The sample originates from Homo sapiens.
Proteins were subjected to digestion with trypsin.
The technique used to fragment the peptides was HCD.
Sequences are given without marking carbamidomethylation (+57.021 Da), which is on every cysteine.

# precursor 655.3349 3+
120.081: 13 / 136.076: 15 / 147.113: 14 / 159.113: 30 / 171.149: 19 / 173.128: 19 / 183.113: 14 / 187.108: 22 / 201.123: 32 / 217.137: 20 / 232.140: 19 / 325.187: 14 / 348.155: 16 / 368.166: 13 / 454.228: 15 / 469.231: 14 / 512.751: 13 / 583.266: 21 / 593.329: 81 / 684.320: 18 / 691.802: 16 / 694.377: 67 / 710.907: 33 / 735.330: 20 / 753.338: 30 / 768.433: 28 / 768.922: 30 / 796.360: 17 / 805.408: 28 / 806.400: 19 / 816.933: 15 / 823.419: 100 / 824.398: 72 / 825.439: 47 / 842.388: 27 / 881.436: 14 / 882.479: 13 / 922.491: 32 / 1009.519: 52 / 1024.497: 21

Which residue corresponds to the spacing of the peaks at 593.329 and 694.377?
That is a gap of 101.048, so it matches threonine (T) (residue mass 101.048).

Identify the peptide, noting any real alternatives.
NPLEETSALSVETPSYVK 99%

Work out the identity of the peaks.
136.076 (imm. Y), 147.113 (y1), 159.113 (SV-CO internal), 173.128 (LS-CO internal), 183.113 (LS-H2O internal), 187.108 (SV internal), 201.123 (LS internal), 325.187 (b3), 348.155 (PSY internal), 454.228 (b4), 469.231 (PLEE internal), 583.266 (b5), 593.329 (y5), 684.320 (b6), 694.377 (y6), 753.338 (b7-H2O), 805.408 (y7-H2O), 806.400 (y7-NH3), 823.419 (y7), 842.388 (b8), 922.491 (y8), 1009.519 (y9), 1024.497 (b10-H2O)